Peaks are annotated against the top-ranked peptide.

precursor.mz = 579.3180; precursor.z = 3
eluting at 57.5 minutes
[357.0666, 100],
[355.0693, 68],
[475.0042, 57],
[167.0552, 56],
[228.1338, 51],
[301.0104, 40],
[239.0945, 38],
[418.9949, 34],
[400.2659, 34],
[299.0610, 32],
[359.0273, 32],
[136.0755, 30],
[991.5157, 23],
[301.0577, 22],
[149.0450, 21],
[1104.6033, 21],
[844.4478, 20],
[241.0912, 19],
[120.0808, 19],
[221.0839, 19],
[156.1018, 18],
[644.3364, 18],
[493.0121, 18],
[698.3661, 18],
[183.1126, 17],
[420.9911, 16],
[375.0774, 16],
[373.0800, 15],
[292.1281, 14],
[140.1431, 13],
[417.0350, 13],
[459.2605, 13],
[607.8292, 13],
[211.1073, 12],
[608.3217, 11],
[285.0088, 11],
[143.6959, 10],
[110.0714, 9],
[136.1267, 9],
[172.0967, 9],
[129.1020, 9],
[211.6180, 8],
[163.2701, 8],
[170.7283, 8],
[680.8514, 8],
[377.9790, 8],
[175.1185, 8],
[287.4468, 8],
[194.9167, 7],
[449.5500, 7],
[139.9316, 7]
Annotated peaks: {"y(1)": 175.1185, "y(3)": 400.2659, "y(5)": 644.3364, "y(6)": 844.4478, "y(7)": 991.5157, "y(8)": 1104.6033, "y(10)^2": 698.3661, "b(2)": 228.1338, "y(9)-H2O^2": 607.8292, "y(9)-NH3^2": 608.3217, "b(2)-NH3": 211.1073, "F immonium": 120.0808, "Y immonium": 136.0755}
Peptide call: LNIYQLFK[Lactyl]EDPKR
Chance of being right: 0.90
Other possibilities: none in contention
Error: +1.0 ppm
Bonds covered: 8 of 12
Observed mass: 1734.932 Da
Residues whose order the peaks leave open: L1-N2, Y4-Q5, E9-D10, P11-K12

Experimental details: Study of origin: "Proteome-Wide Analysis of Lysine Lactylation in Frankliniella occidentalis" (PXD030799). Organism of origin: Frankliniella sp. BIOUG14947-G11. Peptides were produced with trypsin as the protease. Instrument: Q Exactive HF (fragmentation by HCD).